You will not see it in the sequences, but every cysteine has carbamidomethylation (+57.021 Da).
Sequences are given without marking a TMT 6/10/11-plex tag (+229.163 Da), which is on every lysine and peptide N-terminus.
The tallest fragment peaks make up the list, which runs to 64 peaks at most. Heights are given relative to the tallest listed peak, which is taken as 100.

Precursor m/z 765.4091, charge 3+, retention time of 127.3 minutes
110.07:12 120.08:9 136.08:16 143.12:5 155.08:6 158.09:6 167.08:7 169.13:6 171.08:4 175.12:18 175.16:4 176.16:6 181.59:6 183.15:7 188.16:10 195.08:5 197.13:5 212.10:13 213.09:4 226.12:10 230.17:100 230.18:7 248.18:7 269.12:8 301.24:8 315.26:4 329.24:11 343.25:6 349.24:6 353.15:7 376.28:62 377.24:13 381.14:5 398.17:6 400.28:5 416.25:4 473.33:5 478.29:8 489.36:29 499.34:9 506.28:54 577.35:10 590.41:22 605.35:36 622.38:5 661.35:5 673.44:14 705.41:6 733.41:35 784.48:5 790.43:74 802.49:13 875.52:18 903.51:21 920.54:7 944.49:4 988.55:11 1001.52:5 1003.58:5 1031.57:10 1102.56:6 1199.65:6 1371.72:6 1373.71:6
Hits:
1) FEVQGLQPNGEEM[Oxidation]TLK (prob. 0.99)
Modifications: oxidation on M13 | Mass error: +1.1 ppm | Explained intensity: 70% | Bond coverage: 10 of 15 | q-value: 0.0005 | Organism: Sus scrofa | Measured neutral mass: 2293.205 Da
Peak identities: 376.28 -> y1 | 489.36 -> y2 | 590.41 -> y3 | 377.24 -> b1 | 506.28 -> b2 | 605.35 -> b3 | 733.41 -> b4 | 790.43 -> b5 | 903.51 -> b6 | 1031.57 -> b7 | 673.44 -> y4-CH4SO | 802.49 -> y5-CH4SO | 988.55 -> y7-CH4SO | 1199.65 -> y9-CH4SO | 349.24 -> a1 | 478.29 -> a2 | 577.35 -> a3 | 705.41 -> a4 | 875.52 -> a6 | 1003.58 -> a7 | 212.10 -> int(PN) | 226.12 -> int(QP) | 269.12 -> int(PNG) | 398.17 -> int(PNGE) | 120.08 -> imm. F | 230.17 -> tag ion

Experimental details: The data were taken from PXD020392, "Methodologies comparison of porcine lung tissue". The sample comes from Sus scrofa domesticus. Sample details: material: lung tissue; tmt mix: control and hydrogen sulfide inhalation lung samples; fraction: fraction 4. Digest: trypsin. Instrument and fragmentation method: Orbitrap Fusion Lumos, HCD.